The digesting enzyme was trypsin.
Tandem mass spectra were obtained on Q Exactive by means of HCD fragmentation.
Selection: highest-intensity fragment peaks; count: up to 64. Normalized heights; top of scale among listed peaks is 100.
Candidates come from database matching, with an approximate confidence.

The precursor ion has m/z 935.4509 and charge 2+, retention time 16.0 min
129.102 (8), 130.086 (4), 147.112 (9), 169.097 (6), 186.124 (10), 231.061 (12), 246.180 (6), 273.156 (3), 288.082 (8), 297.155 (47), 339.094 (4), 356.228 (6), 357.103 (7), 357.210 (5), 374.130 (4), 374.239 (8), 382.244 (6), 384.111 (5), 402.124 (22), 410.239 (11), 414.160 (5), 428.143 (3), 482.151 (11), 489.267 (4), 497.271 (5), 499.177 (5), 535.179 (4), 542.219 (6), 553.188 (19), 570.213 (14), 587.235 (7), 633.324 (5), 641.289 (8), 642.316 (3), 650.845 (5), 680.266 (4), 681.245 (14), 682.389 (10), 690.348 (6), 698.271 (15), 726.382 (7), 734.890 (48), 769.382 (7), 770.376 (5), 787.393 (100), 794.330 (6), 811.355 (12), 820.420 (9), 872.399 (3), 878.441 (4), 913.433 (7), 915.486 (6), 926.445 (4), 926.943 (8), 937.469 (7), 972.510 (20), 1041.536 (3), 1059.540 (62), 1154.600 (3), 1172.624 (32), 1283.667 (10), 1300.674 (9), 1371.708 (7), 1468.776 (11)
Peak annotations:
147.112	y1 +K
246.180	y2 +V
374.239	y3 +Q
489.267	y4 +D
633.324	y6 +GS
787.393	y8 +PG
915.486	y9 +K
972.510	y10 +G
1059.540	y11 +S
1172.624	y12 +I
1300.674	y13 +Q
650.845	y13 2+
1371.708	y14 +A
1468.776	y15 +P
734.890	y15 2+
820.420	y17 2+ +GN
231.061	b2 +DD
288.082	b3 +G
402.124	b4 +N
499.177	b5 +P
570.213	b6 +A
698.271	b7 +Q
811.355	b8 +I
129.102	y1-H2O
130.086	y1-NH3
356.228	y3-H2O
357.210	y3-NH3
769.382	y8-H2O
1041.536	y11-H2O
1283.667	y13-NH3
726.382	y15-NH3 2+
384.111	b4-H2O
482.151	b5-NH3
553.188	b6-NH3
680.266	b7-H2O
681.245	b7-NH3
794.330	b8-NH3
374.130	a4
542.219	a6
926.445	precursor-H2O 2+
926.943	precursor-NH3 2+
169.097	internal PA
186.124	internal GK
273.156	internal SGK
297.155	internal PAQ
410.239	internal PAQI
414.160	internal PGGSD
497.271	internal PAQIS
Rank 1: DDGNPAQISGKPGGSDQVK - very strong, 99%
Formula: C76H124N24O31
Monoisotopic mass: 1868.8864 Da
Residues whose order the peaks leave open: P12-G13, G14-S15